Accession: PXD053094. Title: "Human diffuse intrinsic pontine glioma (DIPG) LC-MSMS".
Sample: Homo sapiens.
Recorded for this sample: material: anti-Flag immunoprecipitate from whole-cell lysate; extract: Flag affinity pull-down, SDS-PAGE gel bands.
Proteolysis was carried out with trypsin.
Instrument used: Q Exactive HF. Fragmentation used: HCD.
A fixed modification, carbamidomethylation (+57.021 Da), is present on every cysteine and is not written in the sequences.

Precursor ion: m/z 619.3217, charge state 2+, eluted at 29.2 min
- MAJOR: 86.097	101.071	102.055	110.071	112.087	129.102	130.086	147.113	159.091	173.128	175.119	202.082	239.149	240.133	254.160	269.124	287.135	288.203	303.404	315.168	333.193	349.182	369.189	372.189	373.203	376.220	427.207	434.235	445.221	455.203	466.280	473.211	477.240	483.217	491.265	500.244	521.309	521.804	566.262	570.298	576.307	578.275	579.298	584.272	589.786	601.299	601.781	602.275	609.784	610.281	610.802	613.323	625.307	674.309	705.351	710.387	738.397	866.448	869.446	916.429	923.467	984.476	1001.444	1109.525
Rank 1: RPDQQLQGE[-18.0106]GK
Estimated probability: 85%
Other possibilities: none
Mods: dehydration on E9
Molecular formula: C51H84N18O18
Precursor error: +6.3 ppm
Explained intensity: 38%
Bonds covered: 7 of 10
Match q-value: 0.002
Source protein: SERPINE1 mRNA-binding protein 1 (SERBP1, Q8NC51)
Position in protein: 112-122
Protein's organism: Homo sapiens
Stretches of unproven order: R1-P2, E9-G10
Annotated peaks:
* 86.097 = imm(L/I)
* 101.071 = imm(Q)
* 112.087 = imm(R-NH3)
* 129.102 = y(1)-H2O
* 130.086 = y(1)-NH3
* 147.113 = y(1)
* 254.160 = b(2)
* 315.168 = y(3)
* 369.189 = b(3)
* 372.189 = y(4)
* 483.217 = y(5)-NH3
* 500.244 = y(5)
* 610.802 = precursor-NH3++
* 613.323 = y(6)
* 625.307 = b(5)
* 738.397 = b(6)
* 866.448 = b(7)
* 869.446 = y(8)
* 923.467 = b(8)
* 984.476 = y(9)